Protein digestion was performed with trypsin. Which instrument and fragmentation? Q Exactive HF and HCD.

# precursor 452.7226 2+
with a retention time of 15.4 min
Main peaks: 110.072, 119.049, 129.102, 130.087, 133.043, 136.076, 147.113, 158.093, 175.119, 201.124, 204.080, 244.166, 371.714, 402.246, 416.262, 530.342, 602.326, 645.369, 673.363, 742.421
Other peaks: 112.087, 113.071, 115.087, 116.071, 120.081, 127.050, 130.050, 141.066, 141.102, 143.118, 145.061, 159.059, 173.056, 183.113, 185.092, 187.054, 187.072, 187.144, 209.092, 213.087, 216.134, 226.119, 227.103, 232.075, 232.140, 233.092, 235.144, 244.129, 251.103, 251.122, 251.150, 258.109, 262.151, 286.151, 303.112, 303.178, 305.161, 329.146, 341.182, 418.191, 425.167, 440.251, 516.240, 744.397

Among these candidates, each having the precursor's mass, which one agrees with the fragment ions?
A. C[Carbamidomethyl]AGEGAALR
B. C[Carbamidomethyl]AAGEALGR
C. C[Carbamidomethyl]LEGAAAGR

Candidate B. Matched b and y ions stand at 4 for A, 8 for B and 4 for C.

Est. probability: 98%
Peak annotations: 175.119 -> y1, 232.140 -> y2, 416.262 -> y4, 602.326 -> y6, 673.363 -> y7, 744.397 -> y8, 232.075 -> b2, 303.112 -> b3, 158.093 -> y1-NH3, 133.043 -> a1, 204.080 -> a2, 258.109 -> internal AGE, 329.146 -> internal AAGE, 112.087 -> R-NH3 immonium